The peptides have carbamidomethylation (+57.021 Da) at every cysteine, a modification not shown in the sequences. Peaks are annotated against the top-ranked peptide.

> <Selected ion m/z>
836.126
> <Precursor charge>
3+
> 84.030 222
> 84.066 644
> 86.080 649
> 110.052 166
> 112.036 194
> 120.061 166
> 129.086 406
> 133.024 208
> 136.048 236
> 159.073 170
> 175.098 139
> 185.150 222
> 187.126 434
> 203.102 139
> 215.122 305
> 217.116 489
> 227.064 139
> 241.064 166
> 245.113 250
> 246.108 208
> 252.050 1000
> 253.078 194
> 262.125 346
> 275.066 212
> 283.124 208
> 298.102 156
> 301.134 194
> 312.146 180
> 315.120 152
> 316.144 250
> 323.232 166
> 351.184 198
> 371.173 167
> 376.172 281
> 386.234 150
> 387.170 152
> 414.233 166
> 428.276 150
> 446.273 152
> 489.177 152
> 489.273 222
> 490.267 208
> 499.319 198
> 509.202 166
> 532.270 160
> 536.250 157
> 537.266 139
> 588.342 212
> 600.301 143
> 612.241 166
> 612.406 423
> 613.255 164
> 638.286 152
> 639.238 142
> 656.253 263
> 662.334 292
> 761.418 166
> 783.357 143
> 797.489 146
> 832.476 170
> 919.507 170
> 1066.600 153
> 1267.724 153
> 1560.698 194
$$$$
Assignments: {"y4": 446.273, "y6 +SE": 662.334, "y7 +V": 761.418, "b4": 414.233, "y4-NH3 2+": 215.122}
Proposed sequence: KGDIVIGNLSWQEFSAVSESALR
Conf.: low, 60%
Lower-ranked matches: another sequence or form (low, 40%)
Observed mass: 2505.356 Da

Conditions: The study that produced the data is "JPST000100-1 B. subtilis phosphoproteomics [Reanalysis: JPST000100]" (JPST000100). The sample is from Bacillus subtilis. Experimental condition: extract: phosphopeptide enrichment. The protein sample was treated with trypsin for digestion. The spectra were recorded on TripleTOF 5600.